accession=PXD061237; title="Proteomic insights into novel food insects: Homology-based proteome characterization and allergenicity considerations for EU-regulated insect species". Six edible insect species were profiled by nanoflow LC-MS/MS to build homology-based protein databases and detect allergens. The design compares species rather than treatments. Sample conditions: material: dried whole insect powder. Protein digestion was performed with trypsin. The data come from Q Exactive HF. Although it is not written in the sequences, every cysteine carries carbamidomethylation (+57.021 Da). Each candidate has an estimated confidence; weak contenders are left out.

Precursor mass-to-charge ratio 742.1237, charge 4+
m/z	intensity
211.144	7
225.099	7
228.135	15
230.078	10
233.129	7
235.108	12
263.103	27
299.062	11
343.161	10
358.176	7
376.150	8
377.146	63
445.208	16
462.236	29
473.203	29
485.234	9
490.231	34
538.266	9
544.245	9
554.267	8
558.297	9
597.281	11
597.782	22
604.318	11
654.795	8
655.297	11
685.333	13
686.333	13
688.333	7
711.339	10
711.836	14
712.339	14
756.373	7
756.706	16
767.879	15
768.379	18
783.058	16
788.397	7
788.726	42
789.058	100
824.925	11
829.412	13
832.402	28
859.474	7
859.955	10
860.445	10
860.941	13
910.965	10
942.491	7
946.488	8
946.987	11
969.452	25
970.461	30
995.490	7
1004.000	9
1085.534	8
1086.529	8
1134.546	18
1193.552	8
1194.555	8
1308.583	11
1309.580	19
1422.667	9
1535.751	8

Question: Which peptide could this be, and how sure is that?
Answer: FDNIIPPYDATAILLN[Deamidated]SHHFFTFDR
Confidence: 0.99

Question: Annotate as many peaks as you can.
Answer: 235.108 -> a2 | 263.103 -> b2 | 343.161 -> DNI internal | 358.176 -> PPY internal | 376.150 -> PYD internal | 377.146 -> b3 | 462.236 -> a4 | 473.203 -> b4-NH3 | 485.234 -> y7 2+ | 490.231 -> b4 | 538.266 -> y4 | 544.245 -> PPYDA internal | 597.281 -> y9 2+ | 654.795 -> y10 2+ | 655.297 -> y10 2+ iso1 | 685.333 -> y5 | 711.339 -> y11 2+ | 711.836 -> y11 2+ iso1 | 712.339 -> y11 2+ iso2 | 767.879 -> y12 2+ | 768.379 -> y12 2+ iso1 | 788.397 -> y20 3+ | 832.402 -> y6 | 969.452 -> y7 | 970.461 -> y7 iso1 | 1193.552 -> y9 | 1194.555 -> y9 iso1 | 1308.583 -> y10

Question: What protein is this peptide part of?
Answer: Apolipophorins (Q9U943, Locusta migratoria), residues 2806 to 2830.

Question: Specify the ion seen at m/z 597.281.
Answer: m/z 597.281 is due to y9 2+, that is, the last 9 residues (SHHFFTFDR), charge 2+.

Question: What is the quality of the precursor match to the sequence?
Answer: Calc. m/z 742.1184, error +7.1 ppm.

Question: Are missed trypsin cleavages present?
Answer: None.